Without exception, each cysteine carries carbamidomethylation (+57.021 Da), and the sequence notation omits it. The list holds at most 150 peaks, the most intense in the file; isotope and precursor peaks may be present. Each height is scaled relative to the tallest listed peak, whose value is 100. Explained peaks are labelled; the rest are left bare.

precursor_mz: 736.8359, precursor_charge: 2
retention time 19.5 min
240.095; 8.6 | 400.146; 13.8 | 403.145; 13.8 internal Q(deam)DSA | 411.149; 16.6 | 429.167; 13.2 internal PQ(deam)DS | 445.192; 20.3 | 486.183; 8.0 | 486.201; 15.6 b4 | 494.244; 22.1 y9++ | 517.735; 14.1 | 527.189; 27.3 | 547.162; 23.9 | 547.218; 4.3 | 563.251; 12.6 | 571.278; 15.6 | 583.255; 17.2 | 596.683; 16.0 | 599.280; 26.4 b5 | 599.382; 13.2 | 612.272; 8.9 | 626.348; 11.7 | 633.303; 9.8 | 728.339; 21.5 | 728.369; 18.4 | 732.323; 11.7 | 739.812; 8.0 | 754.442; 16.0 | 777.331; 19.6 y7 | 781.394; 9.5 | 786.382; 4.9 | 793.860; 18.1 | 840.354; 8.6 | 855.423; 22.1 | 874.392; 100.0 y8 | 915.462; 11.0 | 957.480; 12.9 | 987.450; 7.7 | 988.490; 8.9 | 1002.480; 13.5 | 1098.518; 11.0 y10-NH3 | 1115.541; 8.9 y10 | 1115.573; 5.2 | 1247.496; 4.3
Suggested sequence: NNEQLPQ(deam)DSAEAR
Chance of being right: 0.60
Neutral mass: 1471.657 Da

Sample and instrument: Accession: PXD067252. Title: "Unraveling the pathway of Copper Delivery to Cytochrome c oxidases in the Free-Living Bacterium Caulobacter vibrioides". The origin of the sample is Caulobacter vibrioides NA1000. Sample details: strain: NA1000; material: whole cells. enzyme=trypsin. The instrument in this experiment was timsTOF Pro.